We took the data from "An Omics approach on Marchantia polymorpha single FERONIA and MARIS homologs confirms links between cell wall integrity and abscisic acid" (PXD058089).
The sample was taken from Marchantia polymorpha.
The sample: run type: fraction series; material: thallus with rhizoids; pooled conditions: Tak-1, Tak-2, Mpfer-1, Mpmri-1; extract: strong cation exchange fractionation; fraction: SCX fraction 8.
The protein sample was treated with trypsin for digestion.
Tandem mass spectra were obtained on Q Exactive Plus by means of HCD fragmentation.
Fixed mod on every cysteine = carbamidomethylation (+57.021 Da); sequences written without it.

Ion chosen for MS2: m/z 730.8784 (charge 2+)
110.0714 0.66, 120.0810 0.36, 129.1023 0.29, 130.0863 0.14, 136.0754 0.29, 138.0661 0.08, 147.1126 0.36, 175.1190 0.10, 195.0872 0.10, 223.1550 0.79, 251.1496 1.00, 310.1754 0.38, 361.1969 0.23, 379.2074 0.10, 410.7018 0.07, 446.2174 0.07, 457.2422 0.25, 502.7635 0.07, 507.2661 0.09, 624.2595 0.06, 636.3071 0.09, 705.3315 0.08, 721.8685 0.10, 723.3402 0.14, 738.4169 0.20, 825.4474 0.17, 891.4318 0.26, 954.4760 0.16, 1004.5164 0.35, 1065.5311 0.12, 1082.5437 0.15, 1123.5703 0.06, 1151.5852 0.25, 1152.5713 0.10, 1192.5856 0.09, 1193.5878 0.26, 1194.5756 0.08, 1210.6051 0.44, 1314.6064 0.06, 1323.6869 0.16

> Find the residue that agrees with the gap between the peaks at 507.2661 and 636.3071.
The difference is 129.0410, which corresponds to glutamate (E), residue mass 129.0426.

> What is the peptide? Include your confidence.
HLQQESPALFYK
Posterior probability: 99%
Also possible: none in contention

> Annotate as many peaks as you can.
147.1126 -> y1; 310.1754 -> y2; 457.2422 -> y3; 738.4169 -> y6; 825.4474 -> y7; 1082.5437 -> y9; 1210.6051 -> y10; 1323.6869 -> y11; 251.1496 -> b2; 379.2074 -> b3; 507.2661 -> b4; 636.3071 -> b5; 723.3402 -> b6; 410.7018 -> b7++; 891.4318 -> b8; 446.2174 -> b8++; 1004.5164 -> b9; 502.7635 -> b9++; 1151.5852 -> b10; 129.1023 -> y1-H2O; 130.0863 -> y1-NH3; 1065.5311 -> y9-NH3; 1192.5856 -> y10-H2O; 1193.5878 -> y10-NH3; 361.1969 -> b3-H2O; 705.3315 -> b6-H2O; 223.1550 -> a2; 721.8685 -> prec-H2O++; 110.0714 -> imm. H; 120.0810 -> imm. F; 136.0754 -> imm. Y

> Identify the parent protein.
Malic enzyme (Mp_7g17310, A0AAF6C0Q8), residues 25 to 36 (not unique: other genes encoding it, 1).

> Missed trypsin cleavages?
Zero missed sites.